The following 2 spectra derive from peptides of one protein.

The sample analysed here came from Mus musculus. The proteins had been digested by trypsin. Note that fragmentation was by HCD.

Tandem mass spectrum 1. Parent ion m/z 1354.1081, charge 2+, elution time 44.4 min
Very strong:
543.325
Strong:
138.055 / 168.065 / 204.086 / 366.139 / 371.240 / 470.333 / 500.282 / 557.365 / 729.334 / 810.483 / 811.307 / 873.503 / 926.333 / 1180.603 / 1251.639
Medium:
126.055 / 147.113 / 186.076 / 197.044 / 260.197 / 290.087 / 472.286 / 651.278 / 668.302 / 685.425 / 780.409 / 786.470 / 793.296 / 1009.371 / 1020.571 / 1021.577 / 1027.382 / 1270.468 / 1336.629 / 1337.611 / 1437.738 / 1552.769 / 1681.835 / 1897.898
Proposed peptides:
1) TLREC[Trioxidation]C[Carbamidomethyl]DTQDSVAC[Carbamidomethyl]FSTQSPLLK	very likely
Marked peaks: y1 (147.113), y2 (260.197), b3 (371.240), y4 (470.333), a4 (472.286), b4 (500.282), y5 (557.365), b5 (651.278), y6 (685.425), y7 (786.470), b6-H2O (793.296), b6 (811.307), y8 (873.503), b7 (926.333), b8-H2O (1009.371), y9 (1020.571), y9 iso1 (1021.577), b8 (1027.382), y10 (1180.603), y11 (1251.639), b10 (1270.468), y13 (1437.738), y14 (1552.769)

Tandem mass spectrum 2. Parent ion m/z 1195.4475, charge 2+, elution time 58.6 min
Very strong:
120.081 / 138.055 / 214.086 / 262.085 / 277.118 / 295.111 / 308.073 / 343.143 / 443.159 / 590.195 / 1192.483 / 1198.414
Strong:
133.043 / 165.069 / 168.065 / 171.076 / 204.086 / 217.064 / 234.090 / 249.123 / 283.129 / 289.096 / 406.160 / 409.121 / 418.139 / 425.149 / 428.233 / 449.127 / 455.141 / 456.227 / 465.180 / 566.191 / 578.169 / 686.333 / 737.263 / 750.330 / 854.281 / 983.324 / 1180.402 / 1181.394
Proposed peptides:
1) FEEC[Carbamidomethyl]C[Carbamidomethyl]QENTPMNIFM[Oxidation]C[Carbamidomethyl]TY	near certain
Marked peaks: imm F (120.081), imm C(cam) (133.043), int. C[Carbamidomethyl]T-CO (234.090), a2 (249.123), int. C[Carbamidomethyl]T (262.085), b2 (277.118), y2 (283.129), int. C[Carbamidomethyl]Q (289.096), int. FM[Oxidation] (295.111), int. M[Oxidation]C[Carbamidomethyl] (308.073), int. PMN (343.143), b3 (406.160), int. M[Oxidation]C[Carbamidomethyl]T (409.121), int. C[Carbamidomethyl]QE (418.139), y3-H2O (425.149), y3 (443.159), int. C[Carbamidomethyl]C[Carbamidomethyl]Q (449.127), int. FM[Oxidation]C[Carbamidomethyl] (455.141), int. PMNI (456.227), b4 (566.191), int. EC[Carbamidomethyl]C[Carbamidomethyl]Q (578.169), y4 (590.195), y5 (737.263), int. PMNIFM[Oxidation] (750.330), b6 (854.281), b7 (983.324), b9-H2O (1180.402), b9-NH3 (1181.394), y9 (1192.483), b9 (1198.414)

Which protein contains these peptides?
Vitamin D-binding protein (Gc, P21614).

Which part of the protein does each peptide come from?
FEECCQENTPMNIFMCTY (296-313), TLRECCDTQDSVACFSTQSPLLK (371-393).

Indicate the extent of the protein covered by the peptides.
9% of the sequence (41 out of 476 residues).